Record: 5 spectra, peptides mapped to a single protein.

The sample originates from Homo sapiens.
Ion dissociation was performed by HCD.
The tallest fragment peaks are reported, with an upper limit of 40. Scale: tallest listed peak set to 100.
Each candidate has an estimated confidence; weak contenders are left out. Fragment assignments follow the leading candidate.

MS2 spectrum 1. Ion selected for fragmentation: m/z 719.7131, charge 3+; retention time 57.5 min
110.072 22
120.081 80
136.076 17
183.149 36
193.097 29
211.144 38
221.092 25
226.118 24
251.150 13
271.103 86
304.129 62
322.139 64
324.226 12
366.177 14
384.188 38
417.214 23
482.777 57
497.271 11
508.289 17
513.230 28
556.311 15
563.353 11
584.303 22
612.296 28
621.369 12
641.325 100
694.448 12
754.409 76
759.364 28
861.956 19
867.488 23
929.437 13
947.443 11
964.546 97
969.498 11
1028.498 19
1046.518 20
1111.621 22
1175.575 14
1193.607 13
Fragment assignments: 271.10 -> y2+, 384.19 -> y3+, 497.27 -> y4+, 584.30 -> y5+, 641.33 -> y6+, 754.41 -> y7+, 867.49 -> y8+, 964.55 -> y9+, 482.78 -> y9++, 1111.62 -> y10+, 556.31 -> y10++, 861.96 -> y16++, 221.09 -> b2+, 322.14 -> b3+, 947.44 -> b9+, 1046.52 -> b10+, 366.18 -> y3-H2O+, 304.13 -> b3-H2O+, 417.21 -> b4-H2O+, 929.44 -> b9-H2O+, 1028.50 -> b10-H2O+, 1175.58 -> b11-H2O+, 193.10 -> a2+, 183.15 -> internal-LP-CO, 211.14 -> internal-LP, 226.12 -> internal-PQ, 251.15 -> internal-LH, 324.23 -> internal-PLL, 513.23 -> internal-PQGTE, 612.30 -> internal-PQGTEV, 110.07 -> imm. H, 120.08 -> imm. F, 136.08 -> imm. Y
Match: GYTLPQGTEVFPLLGSILHD
Estimated probability: 0.99

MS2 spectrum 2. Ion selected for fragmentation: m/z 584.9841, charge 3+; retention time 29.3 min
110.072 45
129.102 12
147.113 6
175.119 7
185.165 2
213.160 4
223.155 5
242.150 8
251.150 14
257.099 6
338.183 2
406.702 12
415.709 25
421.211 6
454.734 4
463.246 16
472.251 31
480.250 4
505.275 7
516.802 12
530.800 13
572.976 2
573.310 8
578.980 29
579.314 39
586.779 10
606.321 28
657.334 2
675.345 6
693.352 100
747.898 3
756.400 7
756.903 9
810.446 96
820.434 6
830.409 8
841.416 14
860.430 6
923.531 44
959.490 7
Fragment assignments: 175.12 -> y1+, 505.28 -> y4+, 606.32 -> y5+, 693.35 -> y6+, 830.41 -> y7+, 415.71 -> y7++, 472.25 -> y8++, 756.40 -> y13++, 820.43 -> y14++, 242.15 -> b2+, 810.45 -> b7+, 923.53 -> b8+, 530.80 -> b9++, 675.35 -> y6-H2O+, 406.70 -> y7-H2O++, 463.25 -> y8-H2O++, 578.98 -> p-H2O+++, 223.16 -> internal-LH-CO, 251.15 -> internal-LH, 338.18 -> internal-LHS, 110.07 -> imm. H, 579.31 -> p-H2O+++ isotope, 756.90 -> y13++ isotope
Match: LQVRPTDLHSTTQTR
Estimated probability: 0.99

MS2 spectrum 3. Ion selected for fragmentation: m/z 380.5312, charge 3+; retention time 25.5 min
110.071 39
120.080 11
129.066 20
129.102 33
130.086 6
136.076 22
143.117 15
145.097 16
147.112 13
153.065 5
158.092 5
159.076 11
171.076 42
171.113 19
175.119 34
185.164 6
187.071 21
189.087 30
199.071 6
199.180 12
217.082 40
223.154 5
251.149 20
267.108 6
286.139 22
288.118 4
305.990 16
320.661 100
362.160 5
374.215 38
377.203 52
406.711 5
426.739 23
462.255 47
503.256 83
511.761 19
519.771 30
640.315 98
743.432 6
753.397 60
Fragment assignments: 175.12 -> y1+, 374.22 -> y3+, 503.26 -> y4+, 640.32 -> y5+, 320.66 -> y5++, 753.40 -> y6+, 377.20 -> y6++, 426.74 -> y7++, 462.26 -> y8++, 519.77 -> y9++, 217.08 -> b2+, 288.12 -> b3+, 158.09 -> y1-NH3+, 199.07 -> b2-H2O+, 189.09 -> a2+, 143.12 -> internal-AV-CO, 159.08 -> internal-DA-CO, 171.11 -> internal-AV, 187.07 -> internal-DA, 223.15 -> internal-LH-CO, 251.15 -> internal-LH, 267.11 -> internal-HE, 286.14 -> internal-DAV, 110.07 -> imm. H
Match: TDAVLHEAQR
Estimated probability: 0.99

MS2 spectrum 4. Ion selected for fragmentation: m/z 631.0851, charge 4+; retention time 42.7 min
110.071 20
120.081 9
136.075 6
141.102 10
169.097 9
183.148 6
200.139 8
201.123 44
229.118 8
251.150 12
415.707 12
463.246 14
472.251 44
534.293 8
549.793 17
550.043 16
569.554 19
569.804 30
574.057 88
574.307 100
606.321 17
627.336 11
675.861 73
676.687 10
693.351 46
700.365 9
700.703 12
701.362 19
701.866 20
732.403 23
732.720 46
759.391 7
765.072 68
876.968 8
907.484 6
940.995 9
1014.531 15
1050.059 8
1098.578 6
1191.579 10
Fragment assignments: 606.32 -> y5+, 693.35 -> y6+, 415.71 -> y7++, 472.25 -> y8++, 876.97 -> y15++, 941.00 -> y16++, 1014.53 -> y17++, 676.69 -> y17+++, 1050.06 -> y18++, 700.37 -> y18+++, 1098.58 -> y19++, 732.72 -> y19+++, 549.79 -> y19++++, 765.07 -> y20+++, 574.06 -> y20++++, 229.12 -> b2+, 732.40 -> b13++, 463.25 -> y8-H2O++, 201.12 -> a2+, 141.10 -> internal-PA-CO, 169.10 -> internal-PA, 251.15 -> internal-LH, 110.07 -> imm. H, 120.08 -> imm. F, 550.04 -> y19++++ isotope, 574.31 -> y20++++ isotope, 700.70 -> y18+++ isotope
Match: N(deam)IPPAFQLQVRPTDLHSTTQTR
Estimated probability: 0.99

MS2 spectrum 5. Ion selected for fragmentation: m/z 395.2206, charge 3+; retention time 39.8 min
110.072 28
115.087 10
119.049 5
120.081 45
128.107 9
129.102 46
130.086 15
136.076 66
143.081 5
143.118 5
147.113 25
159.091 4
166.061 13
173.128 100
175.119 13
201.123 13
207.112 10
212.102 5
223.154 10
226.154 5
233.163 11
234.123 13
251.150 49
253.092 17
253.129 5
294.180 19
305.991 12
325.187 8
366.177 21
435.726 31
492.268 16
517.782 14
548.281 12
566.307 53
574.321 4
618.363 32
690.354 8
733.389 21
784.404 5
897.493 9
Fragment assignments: 147.11 -> y1+, 294.18 -> y2+, 618.36 -> y5+, 733.39 -> y6+, 435.73 -> y7++, 492.27 -> y8++, 201.12 -> b2+, 129.10 -> y1-H2O+, 130.09 -> y1-NH3+, 548.28 -> b5-H2O+, 173.13 -> a2+, 212.10 -> internal-PN, 223.15 -> internal-LH-CO, 251.15 -> internal-LH, 253.09 -> internal-HD, 325.19 -> internal-PNI, 366.18 -> internal-LHD, 110.07 -> imm. H, 120.08 -> imm. F
Match: SILHDPNIFK
Estimated probability: 0.99

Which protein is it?
Cytochrome P450 2S1 (CYP2S1, Q96SQ9).

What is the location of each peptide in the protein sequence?
TDAVLHEAQR (353-362), GYTLPQGTEVFPLLGSILHD (383-402), SILHDPNIFK (398-407), NIPPAFQLQVRPTDLHSTTQTR (483-504), LQVRPTDLHSTTQTR (490-504).

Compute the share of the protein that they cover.
Covered: 57 of 504 residues = 11%.